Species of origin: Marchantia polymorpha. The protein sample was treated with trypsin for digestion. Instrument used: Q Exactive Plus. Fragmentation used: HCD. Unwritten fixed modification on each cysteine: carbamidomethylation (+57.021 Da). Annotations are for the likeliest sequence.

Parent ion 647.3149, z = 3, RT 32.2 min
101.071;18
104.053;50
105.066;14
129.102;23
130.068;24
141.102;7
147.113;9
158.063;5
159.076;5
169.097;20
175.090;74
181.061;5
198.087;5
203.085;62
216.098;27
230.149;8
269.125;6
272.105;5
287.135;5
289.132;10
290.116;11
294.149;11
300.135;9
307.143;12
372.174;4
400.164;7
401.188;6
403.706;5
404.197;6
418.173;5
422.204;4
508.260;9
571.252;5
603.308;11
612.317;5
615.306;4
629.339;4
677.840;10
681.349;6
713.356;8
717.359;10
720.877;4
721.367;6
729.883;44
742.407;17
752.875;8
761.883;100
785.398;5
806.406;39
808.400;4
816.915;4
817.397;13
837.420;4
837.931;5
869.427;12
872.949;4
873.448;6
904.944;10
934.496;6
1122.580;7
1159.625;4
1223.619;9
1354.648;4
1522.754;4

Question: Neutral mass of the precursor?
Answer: Neutral mass: 1938.923 Da; formula: (m/z − 1.00728) × 3.

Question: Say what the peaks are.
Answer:
147.11	y1+
294.15	y2+
422.20	y3+
806.41	y7+
403.71	y7++
934.50	y8+
1122.58	y10+
1223.62	y11+
612.32	y11++
677.84	y12++
713.36	y13++
1522.75	y14+
761.88	y14++
869.43	y16++
904.94	y17++
203.09	b2+
290.12	b3+
418.17	b4+
129.10	y1-H2O+
230.15	y2-CH4SO+
404.20	y3-H2O+
742.41	y7-CH4SO+
1159.63	y11-CH4SO+
603.31	y11-H2O++
729.88	y14-CH4SO++
752.88	y14-H2O++
817.40	y15-NH3++
872.95	y17-CH4SO++
272.11	b3-H2O+
400.16	b4-H2O+
175.09	a2+
141.10	internal-PA-CO
159.08	internal-AS
169.10	internal-PA
198.09	internal-SQ-H2O
216.10	internal-SQ
269.13	internal-ASQ-H2O
287.14	internal-ASQ
300.14	internal-PAM
101.07	immonium Q
104.05	immonium M
873.45	y17-CH4SO++ M+1

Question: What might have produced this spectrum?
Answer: MASQPAMTSTKPSTVQM[+15.9949]K 0.99